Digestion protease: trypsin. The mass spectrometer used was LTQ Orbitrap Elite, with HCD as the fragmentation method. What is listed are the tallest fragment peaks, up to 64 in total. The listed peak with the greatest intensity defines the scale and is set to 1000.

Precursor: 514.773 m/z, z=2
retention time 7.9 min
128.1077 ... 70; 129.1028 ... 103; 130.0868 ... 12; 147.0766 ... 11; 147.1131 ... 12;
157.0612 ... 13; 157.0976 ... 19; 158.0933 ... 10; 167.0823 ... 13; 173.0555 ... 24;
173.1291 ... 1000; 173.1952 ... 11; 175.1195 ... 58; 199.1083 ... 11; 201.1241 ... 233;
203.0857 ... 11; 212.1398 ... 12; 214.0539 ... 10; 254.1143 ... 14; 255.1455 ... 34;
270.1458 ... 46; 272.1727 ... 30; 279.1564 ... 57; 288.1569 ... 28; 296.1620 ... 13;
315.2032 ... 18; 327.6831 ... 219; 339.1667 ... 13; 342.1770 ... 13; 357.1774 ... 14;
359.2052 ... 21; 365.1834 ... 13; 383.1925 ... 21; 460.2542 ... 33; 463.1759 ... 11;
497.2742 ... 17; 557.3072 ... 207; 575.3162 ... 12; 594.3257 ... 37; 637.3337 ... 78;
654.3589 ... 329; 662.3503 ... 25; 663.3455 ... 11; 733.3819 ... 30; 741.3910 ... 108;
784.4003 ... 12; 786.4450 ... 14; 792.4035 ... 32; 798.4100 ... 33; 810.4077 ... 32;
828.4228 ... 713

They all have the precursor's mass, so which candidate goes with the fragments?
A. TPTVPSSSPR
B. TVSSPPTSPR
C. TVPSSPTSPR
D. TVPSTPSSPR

Answer: B
Matched b and y ions stand at 4 for A, 12 for B, 8 for C and 5 for D.

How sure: 99%
Peak identities:
ion	m/z
a(2)	173.13
y(8)	828.42
y(6)	654.36
b(2)	201.12
y(6) 2+	327.68
y(5)	557.31
y(7)	741.39
y(6)-NH3	637.33
y(1)	175.12
y(5) 2+	279.16
b(3)-H2O	270.15
y(2)-NH3	255.15
y(4)	460.25
y(8)-H2O	810.41
y(2)	272.17
b(3)	288.16
int(SPPT)	383.19
y(3)	359.21
b(4)-H2O	357.18
int(PPT)	296.16
y(3)-NH3	342.18
int(PT)	199.11
y(1)-NH3	158.09